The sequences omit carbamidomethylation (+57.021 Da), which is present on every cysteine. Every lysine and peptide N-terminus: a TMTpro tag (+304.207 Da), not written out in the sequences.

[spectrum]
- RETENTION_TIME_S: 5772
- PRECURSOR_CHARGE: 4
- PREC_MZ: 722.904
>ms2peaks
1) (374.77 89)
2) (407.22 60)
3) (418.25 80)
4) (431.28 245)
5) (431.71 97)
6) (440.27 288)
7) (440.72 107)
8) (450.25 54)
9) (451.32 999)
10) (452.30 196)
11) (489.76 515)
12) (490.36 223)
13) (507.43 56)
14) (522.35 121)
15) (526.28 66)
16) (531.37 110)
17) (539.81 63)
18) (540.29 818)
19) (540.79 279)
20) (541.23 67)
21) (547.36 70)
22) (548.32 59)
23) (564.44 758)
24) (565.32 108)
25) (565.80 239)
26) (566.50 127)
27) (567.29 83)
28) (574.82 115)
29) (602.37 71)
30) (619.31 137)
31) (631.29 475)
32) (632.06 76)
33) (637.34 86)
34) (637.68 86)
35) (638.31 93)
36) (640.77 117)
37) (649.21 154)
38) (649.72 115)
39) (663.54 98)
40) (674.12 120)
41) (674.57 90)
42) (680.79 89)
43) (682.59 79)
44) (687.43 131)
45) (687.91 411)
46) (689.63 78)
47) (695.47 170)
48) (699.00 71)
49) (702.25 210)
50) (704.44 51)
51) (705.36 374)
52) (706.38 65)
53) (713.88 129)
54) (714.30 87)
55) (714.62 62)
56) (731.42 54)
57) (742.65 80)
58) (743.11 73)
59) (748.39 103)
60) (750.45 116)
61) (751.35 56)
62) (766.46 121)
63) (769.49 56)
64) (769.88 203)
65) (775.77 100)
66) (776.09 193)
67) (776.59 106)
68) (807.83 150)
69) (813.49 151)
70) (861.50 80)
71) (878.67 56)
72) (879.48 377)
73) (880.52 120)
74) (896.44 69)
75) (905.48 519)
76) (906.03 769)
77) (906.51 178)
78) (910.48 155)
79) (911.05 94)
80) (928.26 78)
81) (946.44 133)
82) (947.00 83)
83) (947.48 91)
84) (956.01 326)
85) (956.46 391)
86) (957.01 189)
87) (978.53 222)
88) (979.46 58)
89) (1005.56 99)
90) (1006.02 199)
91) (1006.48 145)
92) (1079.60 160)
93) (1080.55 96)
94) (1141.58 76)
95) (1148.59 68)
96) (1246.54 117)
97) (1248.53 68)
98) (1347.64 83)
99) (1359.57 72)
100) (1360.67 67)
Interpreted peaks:
451.32: y1
564.44: y2
663.54: y3
905.48: y15^2
956.46: y16^2
1006.02: y17^2
766.46: b4
879.48: b5
978.53: b6
489.76: b6^2
1079.60: b7
540.29: b7^2
910.48: b15^2
547.36: y2-NH3
748.39: b4-H2O
637.34: a3
452.30: y1 13C
565.32: y2 13C
880.52: b5 13C
979.46: b6 13C
1080.55: b7 13C
ID: CLSTLVTPDSGTALVAGYDVLK (prob. 90%)
Calculated monoisotopic mass: 2887.5862 Da | Backbone bonds with an ion: 8 of 21 | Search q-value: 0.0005 | Species: Streptomyces formicae

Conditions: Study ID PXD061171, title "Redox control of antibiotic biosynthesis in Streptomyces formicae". The sample derives from Streptomyces formicae. The proteins were cleaved with trypsin. Measured on Orbitrap Eclipse (CID). Fragment tolerance: 0.5 m/z.